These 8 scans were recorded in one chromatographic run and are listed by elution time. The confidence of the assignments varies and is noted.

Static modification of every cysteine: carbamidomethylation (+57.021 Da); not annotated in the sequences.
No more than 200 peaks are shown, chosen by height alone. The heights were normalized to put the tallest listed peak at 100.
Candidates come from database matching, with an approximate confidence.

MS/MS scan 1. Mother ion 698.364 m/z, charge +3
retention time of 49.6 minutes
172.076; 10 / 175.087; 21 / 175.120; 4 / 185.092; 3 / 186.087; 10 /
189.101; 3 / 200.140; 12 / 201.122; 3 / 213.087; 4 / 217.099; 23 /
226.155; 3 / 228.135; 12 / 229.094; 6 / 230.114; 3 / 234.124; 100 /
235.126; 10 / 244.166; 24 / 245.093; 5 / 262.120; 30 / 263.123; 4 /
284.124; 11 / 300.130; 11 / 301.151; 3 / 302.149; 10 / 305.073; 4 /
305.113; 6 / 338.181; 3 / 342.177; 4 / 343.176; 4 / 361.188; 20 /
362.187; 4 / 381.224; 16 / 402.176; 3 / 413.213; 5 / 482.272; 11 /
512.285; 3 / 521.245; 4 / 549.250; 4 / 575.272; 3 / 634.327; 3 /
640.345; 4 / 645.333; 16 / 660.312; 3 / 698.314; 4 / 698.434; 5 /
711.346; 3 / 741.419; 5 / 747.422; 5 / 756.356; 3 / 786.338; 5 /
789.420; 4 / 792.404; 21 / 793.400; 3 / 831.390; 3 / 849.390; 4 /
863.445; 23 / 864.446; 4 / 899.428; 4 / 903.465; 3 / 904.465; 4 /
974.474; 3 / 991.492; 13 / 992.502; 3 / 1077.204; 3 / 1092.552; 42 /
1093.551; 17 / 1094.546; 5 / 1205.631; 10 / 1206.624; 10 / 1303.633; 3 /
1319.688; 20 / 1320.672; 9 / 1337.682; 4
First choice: NFVANNLNITQAFYTHPK selected as M+1
Match probability: 0.95
Monoisotopic mass: 2091.0538 Da
Intensity explained: 72%
Backbone bonds with an ion: 13 of 17
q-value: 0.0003
Protein's organism: Sordaria macrospora
Residues the ladder does not order: N1-F2, A4-N6, P17-K18
Peak annotations: internal-AN at 186.087, internal-NL-CO at 200.140, y_2-H2O at 226.155, internal-NL at 228.135, internal-NN at 229.094, internal-TQ at 230.114, a_2 at 234.124, a_2 isotope at 235.126, y_2 at 244.166, b_2-NH3 at 245.093, b_2 at 262.120, b_2 isotope at 263.123, internal-ANN at 300.130, internal-TQA at 301.151, internal-NNL at 342.177, b_3-H2O at 343.176, b_3 at 361.188, y_3 at 381.224, internal-YTH at 402.176, internal-ANNL at 413.213, y_4 at 482.272, internal-FYTH at 549.250, y_5 at 645.333, b_6 at 660.312, b_7-NH3 at 756.356, y_6 at 792.404, y_6 isotope at 793.400, y_7 at 863.445, y_7 isotope at 864.446, y_8-NH3 at 974.474, y_8 at 991.492, y_8 isotope at 992.502, y_9 at 1092.552, y_9 isotope at 1093.551, y_9 2nd isotope at 1094.546, y_10 at 1205.631, y_10 isotope at 1206.624, y_11 at 1319.688

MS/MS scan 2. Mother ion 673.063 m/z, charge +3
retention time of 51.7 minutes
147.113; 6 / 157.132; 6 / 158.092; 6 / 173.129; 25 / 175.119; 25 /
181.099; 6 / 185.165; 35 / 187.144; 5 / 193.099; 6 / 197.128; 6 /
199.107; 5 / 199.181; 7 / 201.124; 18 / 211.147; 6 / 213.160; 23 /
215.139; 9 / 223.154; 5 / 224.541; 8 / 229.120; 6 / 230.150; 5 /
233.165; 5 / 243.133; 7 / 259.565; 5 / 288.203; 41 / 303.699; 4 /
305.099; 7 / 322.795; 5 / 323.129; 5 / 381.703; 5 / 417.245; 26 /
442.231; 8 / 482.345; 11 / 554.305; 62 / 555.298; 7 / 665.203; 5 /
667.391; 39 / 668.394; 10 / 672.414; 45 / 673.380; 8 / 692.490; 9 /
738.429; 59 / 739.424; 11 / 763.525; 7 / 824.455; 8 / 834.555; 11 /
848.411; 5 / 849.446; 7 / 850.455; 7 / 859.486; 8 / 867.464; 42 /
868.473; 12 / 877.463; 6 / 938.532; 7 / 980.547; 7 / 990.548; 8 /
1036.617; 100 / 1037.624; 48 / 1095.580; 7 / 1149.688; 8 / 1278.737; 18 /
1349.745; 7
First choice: LVLRPLAASDLEALHELR selected as M+1
Match probability: 0.99
Monoisotopic mass: 2015.1528 Da
Intensity explained: 72%
Backbone bonds with an ion: 14 of 17
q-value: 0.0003
Protein's organism: Sordaria macrospora
Residues the ladder does not order: L1-V2, L3-R4, P5-L6
Peak annotations: y_1-NH3 at 158.092, y_1 at 175.119, a_2 at 185.165, internal-DL-CO at 201.124, b_2 at 213.160, internal-LE-CO at 215.139, internal-DL at 229.120, b_4-NH3(2+) at 233.165, internal-LE at 243.133, y_2 at 288.203, y_3 at 417.245, b_4 at 482.345, y_4 at 554.305, y_5 at 667.391, y_5 isotope at 668.394, b_6 at 692.490, y_6 at 738.429, b_7 at 763.525, b_8 at 834.555, y_7-H2O at 849.446, y_7-NH3 at 850.455, y_7 at 867.464, y_7 isotope at 868.473, y_8 at 980.547, b_10 at 1036.617, b_10 isotope at 1037.624, y_9 at 1095.580, b_11 at 1149.688, b_12 at 1278.737

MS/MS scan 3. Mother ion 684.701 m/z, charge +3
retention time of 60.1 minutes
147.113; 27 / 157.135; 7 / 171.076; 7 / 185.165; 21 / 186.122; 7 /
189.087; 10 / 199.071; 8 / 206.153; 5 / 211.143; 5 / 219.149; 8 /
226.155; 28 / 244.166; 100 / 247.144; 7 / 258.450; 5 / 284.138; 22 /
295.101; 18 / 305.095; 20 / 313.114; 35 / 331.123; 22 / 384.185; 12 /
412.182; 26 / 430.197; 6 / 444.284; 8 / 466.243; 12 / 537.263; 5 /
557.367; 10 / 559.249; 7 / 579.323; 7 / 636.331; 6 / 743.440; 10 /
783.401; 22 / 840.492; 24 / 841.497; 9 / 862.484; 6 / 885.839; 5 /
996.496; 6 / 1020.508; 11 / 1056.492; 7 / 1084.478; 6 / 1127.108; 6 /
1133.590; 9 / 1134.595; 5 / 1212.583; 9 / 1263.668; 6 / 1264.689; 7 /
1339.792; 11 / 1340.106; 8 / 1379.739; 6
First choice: ESNVFVIGSEKPWISLPK with a sodium ion in place of a proton (+21.982 Da); the site is not settled
Match probability: 0.90
Protein's organism: Sordaria macrospora
Peak annotations: y_1 at 147.113, a_2 at 189.087, b_2-H2O at 199.071, internal-LP at 211.143, internal-VF-CO at 219.149, y_2-H2O at 226.155, y_2 at 244.166, internal-VF at 247.144, internal-PW at 284.138, b_3-H2O at 313.114, b_3 at 331.123, b_4-H2O at 412.182, b_4 at 430.197, y_4 at 444.284, y_5 at 557.367, b_5-H2O at 559.249, y_6 at 743.440, y_7 at 840.492, y_7 isotope at 841.497, a_10 at 1056.492, b_10 at 1084.478, b_11 at 1212.583, y_11 at 1263.668

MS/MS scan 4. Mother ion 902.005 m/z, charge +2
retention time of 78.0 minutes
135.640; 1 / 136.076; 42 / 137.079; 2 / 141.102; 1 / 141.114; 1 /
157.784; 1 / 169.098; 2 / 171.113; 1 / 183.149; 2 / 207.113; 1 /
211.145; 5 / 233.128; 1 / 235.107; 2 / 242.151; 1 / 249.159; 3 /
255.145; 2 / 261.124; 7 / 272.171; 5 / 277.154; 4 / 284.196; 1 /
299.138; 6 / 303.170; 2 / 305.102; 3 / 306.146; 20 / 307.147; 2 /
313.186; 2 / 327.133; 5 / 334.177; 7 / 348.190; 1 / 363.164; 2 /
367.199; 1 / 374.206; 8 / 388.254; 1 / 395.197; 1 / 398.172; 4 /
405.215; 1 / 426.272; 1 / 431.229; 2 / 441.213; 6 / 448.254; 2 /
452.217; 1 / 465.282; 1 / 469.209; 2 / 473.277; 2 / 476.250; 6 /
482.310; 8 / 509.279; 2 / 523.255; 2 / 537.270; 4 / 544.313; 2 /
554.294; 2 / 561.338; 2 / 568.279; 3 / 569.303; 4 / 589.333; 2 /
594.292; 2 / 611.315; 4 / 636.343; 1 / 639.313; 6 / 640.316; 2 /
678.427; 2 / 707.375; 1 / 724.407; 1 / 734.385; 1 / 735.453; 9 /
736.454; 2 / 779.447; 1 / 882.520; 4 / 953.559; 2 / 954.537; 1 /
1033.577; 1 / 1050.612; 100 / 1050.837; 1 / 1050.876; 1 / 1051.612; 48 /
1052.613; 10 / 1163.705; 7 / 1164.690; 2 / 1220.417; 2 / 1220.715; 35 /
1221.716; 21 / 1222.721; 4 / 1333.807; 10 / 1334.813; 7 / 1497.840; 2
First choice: AAYYLGLPAFGPVPLPR selected as M+1
Match probability: 0.99
Monoisotopic mass: 1800.9927 Da
Intensity explained: 82%
Backbone bonds with an ion: 11 of 16
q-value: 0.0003
Protein's organism: Sordaria macrospora
Residues the ladder does not order: A1-Y3, P12-V13, P14-L15, P16-R17
Peak annotations: imm Y at 136.076, imm Y isotope at 137.079, internal-PA-CO at 141.102, internal-PA at 169.098, internal-LG at 171.113, internal-LP-CO at 183.149, internal-AY-CO at 207.113, internal-LP at 211.145, internal-AY at 235.107, internal-YL-CO at 249.159, y_2-NH3 at 255.145, y_2 at 272.171, internal-YL at 277.154, internal-LGL at 284.196, internal-YY-CO at 299.138, b_3 at 306.146, b_3 isotope at 307.147, internal-YY at 327.133, internal-YLG at 334.177, internal-AYY at 398.172, a_4 at 441.213, y_4-NH3 at 465.282, b_4 at 469.209, y_4 at 482.310, b_6 at 639.313, b_6 isotope at 640.316, y_6 at 678.427, b_7-H2O at 734.385, y_7 at 735.453, y_7 isotope at 736.454, y_8 at 882.520, y_9 at 953.559, y_10-NH3 at 1033.577, y_10 at 1050.612, y_10 isotope at 1051.612, y_10 2nd isotope at 1052.613, y_11 at 1163.705, y_12 at 1220.715, y_12 isotope at 1221.716, y_12 2nd isotope at 1222.721, y_13 at 1333.807, y_13 isotope at 1334.813

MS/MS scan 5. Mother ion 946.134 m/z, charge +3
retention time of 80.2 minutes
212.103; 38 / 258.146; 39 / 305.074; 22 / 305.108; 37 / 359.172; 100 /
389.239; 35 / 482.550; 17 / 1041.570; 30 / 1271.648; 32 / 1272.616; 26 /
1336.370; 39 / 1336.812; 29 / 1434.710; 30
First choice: GIPNFLSPGSVN(deam)M(ox)AYTEYQTFILEK
Match probability: 0.25
Also possible: GIPN(deam)FLSPGSVNM(ox)AYTEYQTFILEK 0.25; GIPNFLSPGSVNM(ox)AYTEYQTFILEK selected as M+1 0.15
The 1 Da shift has two readings: isotope or deamidation.
Peak annotations (best match): y_2-H2O at 258.146, internal-PNF at 359.172, y_3 at 389.239, y_8 at 1041.570, y_10 at 1271.648, y_11 at 1434.710

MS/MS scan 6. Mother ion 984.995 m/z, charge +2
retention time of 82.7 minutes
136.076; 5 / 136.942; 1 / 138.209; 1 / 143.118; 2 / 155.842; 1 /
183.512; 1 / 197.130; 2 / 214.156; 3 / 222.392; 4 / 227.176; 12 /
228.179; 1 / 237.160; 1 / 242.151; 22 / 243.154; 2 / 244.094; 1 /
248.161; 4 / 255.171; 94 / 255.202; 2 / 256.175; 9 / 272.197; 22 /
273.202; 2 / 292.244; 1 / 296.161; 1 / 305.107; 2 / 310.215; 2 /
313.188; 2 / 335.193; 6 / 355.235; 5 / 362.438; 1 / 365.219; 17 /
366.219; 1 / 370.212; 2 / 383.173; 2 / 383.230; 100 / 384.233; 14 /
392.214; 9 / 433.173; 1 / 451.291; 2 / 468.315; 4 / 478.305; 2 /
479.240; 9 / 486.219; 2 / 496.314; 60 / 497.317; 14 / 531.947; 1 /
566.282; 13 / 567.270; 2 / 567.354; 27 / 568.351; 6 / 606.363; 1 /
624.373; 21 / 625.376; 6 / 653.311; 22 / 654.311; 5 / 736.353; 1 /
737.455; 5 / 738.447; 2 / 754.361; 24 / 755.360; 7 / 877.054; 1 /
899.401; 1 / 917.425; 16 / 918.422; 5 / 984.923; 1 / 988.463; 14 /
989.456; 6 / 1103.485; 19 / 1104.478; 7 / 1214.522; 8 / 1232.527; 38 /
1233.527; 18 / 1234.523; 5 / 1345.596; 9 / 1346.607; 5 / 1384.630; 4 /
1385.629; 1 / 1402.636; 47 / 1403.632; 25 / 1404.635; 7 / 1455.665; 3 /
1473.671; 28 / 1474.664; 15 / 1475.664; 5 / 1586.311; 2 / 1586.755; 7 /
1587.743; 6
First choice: (fo)-LLQLAGIEDAYTSSSGSTK
Match probability: 0.85
Monoisotopic mass: 1967.9688 Da
Intensity explained: 88%
Backbone bonds with an ion: 15 of 18
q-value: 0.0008
Protein's organism: Sordaria macrospora
Residues the ladder does not order: L1-L2, T18-K19
Peak annotations: imm Y at 136.076, internal-LQ-CO at 214.156, a_2 at 227.176, a_2 isotope at 228.179, b_2-H2O at 237.160, internal-LQ at 242.151, internal-LQ isotope at 243.154, y_2 at 248.161, b_2 at 255.171, b_2 isotope at 256.175, internal-QLA at 313.188, y_3 at 335.193, a_3 at 355.235, b_3-H2O at 365.219, b_3-H2O isotope at 366.219, internal-QLAG at 370.212, b_3 at 383.230, b_3 isotope at 384.233, y_4 at 392.214, a_4 at 468.315, b_4-H2O at 478.305, y_10-NH3(2+) at 486.219, b_4 at 496.314, b_4 isotope at 497.317, y_6 at 566.282, b_5 at 567.354, b_6-H2O at 606.363, b_6 at 624.373, b_6 isotope at 625.376, y_7 at 653.311, y_7 isotope at 654.311, y_8-H2O at 736.353, b_7 at 737.455, y_8 at 754.361, y_8 isotope at 755.360, y_9 at 917.425, y_9 isotope at 918.422, y_10 at 988.463, y_11 at 1103.485, y_12-H2O at 1214.522, y_12 at 1232.527, y_12 isotope at 1233.527, y_12 2nd isotope at 1234.523, y_14-H2O at 1384.630, y_14-H2O isotope at 1385.629, y_14 at 1402.636, y_14 isotope at 1403.632, y_14 2nd isotope at 1404.635, y_15-H2O at 1455.665, y_15 at 1473.671, y_15 isotope at 1474.664, y_15 2nd isotope at 1475.664, y_16 at 1586.755

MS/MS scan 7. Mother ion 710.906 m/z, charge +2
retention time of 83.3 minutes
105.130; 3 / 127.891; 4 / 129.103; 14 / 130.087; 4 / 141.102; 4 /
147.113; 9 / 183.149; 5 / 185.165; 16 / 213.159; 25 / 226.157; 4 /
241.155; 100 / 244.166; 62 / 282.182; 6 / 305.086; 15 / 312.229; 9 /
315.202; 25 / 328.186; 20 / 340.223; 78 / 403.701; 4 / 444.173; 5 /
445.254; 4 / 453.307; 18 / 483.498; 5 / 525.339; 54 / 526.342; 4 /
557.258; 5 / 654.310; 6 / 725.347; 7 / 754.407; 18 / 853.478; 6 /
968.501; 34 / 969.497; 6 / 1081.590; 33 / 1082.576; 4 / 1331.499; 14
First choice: (fo)-VIVIDVNDPLAPK
Match probability: 0.90
Monoisotopic mass: 1419.7973 Da
Intensity explained: 85%
Backbone bonds with an ion: 9 of 12
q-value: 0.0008
Protein's organism: Sordaria macrospora
Residues the ladder does not order: V1-I2, N7-D8, P9-L10
Peak annotations: y_1-H2O at 129.103, y_1-NH3 at 130.087, y_1 at 147.113, a_2 at 213.159, y_2-H2O at 226.157, b_2 at 241.155, y_2 at 244.166, internal-PLA at 282.182, a_3 at 312.229, y_3 at 315.202, internal-VID at 328.186, b_3 at 340.223, internal-DVND at 444.173, b_4 at 453.307, y_5 at 525.339, y_5 isotope at 526.342, y_7 at 754.407, y_8 at 853.478, y_9 at 968.501, y_9 isotope at 969.497, y_10 at 1081.590

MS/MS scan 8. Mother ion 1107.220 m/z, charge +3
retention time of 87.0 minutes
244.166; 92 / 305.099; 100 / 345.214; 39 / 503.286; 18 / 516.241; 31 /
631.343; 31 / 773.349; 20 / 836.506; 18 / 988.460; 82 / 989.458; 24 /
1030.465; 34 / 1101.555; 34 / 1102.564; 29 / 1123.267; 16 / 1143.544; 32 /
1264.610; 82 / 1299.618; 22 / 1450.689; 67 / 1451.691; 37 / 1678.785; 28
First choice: SGGSNIWAWAIGAGALGAGGLWYLNQDGASATPK selected as M+2
Match probability: 0.90
Monoisotopic mass: 3316.6265 Da
Intensity explained: 78%
Backbone bonds with an ion: 12 of 33
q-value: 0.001
Protein's organism: Sordaria macrospora
Residues the ladder does not order: S1-I6, W7-A8, W9-A10, G12-L21, N25-D27, G28-A29, S30-A31, P33-K34
Peak annotations: y_2 at 244.166, y_3 at 345.214, y_5 at 503.286, b_6 at 516.241, y_7 at 631.343, b_8 at 773.349, y_10 at 988.460, y_10 isotope at 989.458, b_10 at 1030.465, y_11 at 1101.555, y_11 isotope at 1102.564, b_11 at 1143.544, y_12 at 1264.610, y_13 at 1450.689, y_13 isotope at 1451.691

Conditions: The origin of the sample is Sordaria macrospora. The sample: genotype: wild type; medium: SWG medium. Peptides were generated by digestion with trypsin. Measured on Q Exactive HF (HCD).